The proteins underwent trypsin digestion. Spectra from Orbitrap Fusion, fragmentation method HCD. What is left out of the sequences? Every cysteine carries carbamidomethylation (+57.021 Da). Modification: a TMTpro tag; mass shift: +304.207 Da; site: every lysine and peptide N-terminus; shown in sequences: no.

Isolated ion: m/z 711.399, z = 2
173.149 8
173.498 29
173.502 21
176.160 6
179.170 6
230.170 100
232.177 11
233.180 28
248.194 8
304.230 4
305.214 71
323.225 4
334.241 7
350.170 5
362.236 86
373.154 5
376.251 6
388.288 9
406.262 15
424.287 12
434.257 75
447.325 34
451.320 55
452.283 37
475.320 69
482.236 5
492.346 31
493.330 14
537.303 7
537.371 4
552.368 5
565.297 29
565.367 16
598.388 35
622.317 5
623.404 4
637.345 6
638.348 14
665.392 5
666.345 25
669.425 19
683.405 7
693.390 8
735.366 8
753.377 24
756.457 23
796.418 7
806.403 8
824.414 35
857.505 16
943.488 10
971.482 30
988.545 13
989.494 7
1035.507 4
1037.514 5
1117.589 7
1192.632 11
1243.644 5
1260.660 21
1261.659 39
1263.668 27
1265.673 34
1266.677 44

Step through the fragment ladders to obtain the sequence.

Precursor m/z 711.399, charge 2+, neutral mass 1420.783 Da.

y series, read from the C-terminus, beginning at water plus a proton (19.018):
y1 451.320: +432.302 = K(+304.21)
y2 598.388: +147.068 = F
y3 669.425: +71.037 = A
y4 756.457: +87.032 = S
y5 857.505: +101.048 = T
y6 988.545: +131.040 = M
Gap between the last y ion and the whole peptide (MH+): 433.25 = E with the terminal +304.21

Stepping through the b ions from the N-terminus, beginning from a proton (1.007):
b1 434.257: +433.250 = E with the terminal +304.21
b2 565.297: +131.040 = M
b3 666.345: +101.048 = T
b4 753.377: +87.032 = S
b5 824.414: +71.037 = A
b6 971.482: +147.068 = F
What is left from the last b ion to MH+ less water: 432.30 = K(+304.21)

Peptide match EMTSAFK; calc. mass 1420.788 Da.

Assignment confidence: confident
Assignments:
434.26 → b1
305.21 → intact tag
451.32 → y1
598.39 → y2
824.41 → b5
971.48 → b6
565.30 → b2
666.35 → b3
753.38 → b4
756.46 → y4
669.43 → y3
857.51 → y5
406.26 → a1
638.35 → a3
988.55 → y6
943.49 → a6
735.37 → b4-H2O
806.40 → b5-H2O
796.42 → a5
537.30 → a2